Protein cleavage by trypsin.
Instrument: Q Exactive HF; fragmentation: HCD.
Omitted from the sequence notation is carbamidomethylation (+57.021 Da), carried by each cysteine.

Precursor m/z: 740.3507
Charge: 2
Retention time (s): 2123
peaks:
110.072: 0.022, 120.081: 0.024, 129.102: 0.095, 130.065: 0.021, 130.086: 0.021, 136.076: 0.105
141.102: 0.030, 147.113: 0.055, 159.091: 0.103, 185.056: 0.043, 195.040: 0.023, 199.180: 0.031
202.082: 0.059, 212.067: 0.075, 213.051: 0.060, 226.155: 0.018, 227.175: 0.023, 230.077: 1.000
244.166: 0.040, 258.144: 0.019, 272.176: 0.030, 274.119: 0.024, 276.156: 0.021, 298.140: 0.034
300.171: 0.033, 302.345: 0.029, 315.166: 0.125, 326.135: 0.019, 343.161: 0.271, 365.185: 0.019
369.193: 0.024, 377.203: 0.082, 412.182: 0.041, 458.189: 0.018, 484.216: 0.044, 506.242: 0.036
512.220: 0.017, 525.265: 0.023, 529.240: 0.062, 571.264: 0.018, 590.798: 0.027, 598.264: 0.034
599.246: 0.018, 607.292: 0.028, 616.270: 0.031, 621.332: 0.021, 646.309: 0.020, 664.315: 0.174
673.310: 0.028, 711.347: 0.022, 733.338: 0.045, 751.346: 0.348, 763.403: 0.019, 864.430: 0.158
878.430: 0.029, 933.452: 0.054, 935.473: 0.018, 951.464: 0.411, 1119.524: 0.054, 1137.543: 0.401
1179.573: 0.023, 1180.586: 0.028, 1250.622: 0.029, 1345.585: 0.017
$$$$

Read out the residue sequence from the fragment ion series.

The uncharged mass of the precursor at m/z 740.3507 (2+) is 1478.687 Da.

y ladder, starting at 19.018 for water plus a proton, read from the C-terminus:
y1 147.113: +128.095 = K
y2 276.156: +129.043 = E
y3 377.203: +101.047 = T
y4 506.242: +129.039 = E
y5 607.292: +101.050 = T
y6 664.315: +57.023 = G
y7 751.346: +87.031 = S
y8 864.430: +113.084 = L/I
y9 951.464: +87.034 = S
y10 1137.543: +186.079 = W
y11 1250.622: +113.079 = L/I
From the end of the y ladder to the whole peptide (MH+): 229.07 = a gap (could be D + N, in either order)

b series, reading in from the N-terminus, initial value a proton (1.007):
b2 230.077: +229.070 = a gap (could be D + N, in either order)
b3 343.161: +113.084 = L/I
b4 529.240: +186.079 = W
b5 616.270: +87.030 = S

Combined: [229.070]LWSLSGTETEK. These steps give only the mass of each gap. Each L may be isoleucine.

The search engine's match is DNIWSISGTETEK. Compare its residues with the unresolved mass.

229.070: DN, 229.070 by calculation
Calculated mass 1478.689 Da; observed 1478.687 Da.

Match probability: 0.99
Fragment assignments:
* 129.102 = y1-H2O+
* 130.086 = y1-NH3+
* 147.113 = y1+
* 159.091 = immonium W
* 202.082 = a2+
* 212.067 = b2-H2O+
* 213.051 = b2-NH3+
* 230.077 = b2+
* 258.144 = y2-H2O+
* 272.176 = int. IW-CO
* 274.119 = int. WS
* 276.156 = y2+
* 300.171 = int. IW
* 315.166 = a3+
* 326.135 = b3-NH3+
* 343.161 = b3+
* 377.203 = y3+
* 506.242 = y4+
* 529.240 = b4+
* 598.264 = b5-H2O+
* 599.246 = b5-NH3+
* 607.292 = y5+
* 616.270 = b5+
* 646.309 = y6-H2O+
* 664.315 = y6+
* 711.347 = b6-H2O+
* 733.338 = y7-H2O+
* 751.346 = y7+
* 864.430 = y8+
* 933.452 = y9-H2O+
* 951.464 = y9+
* 1119.524 = y10-H2O+
* 1137.543 = y10+
* 1250.622 = y11+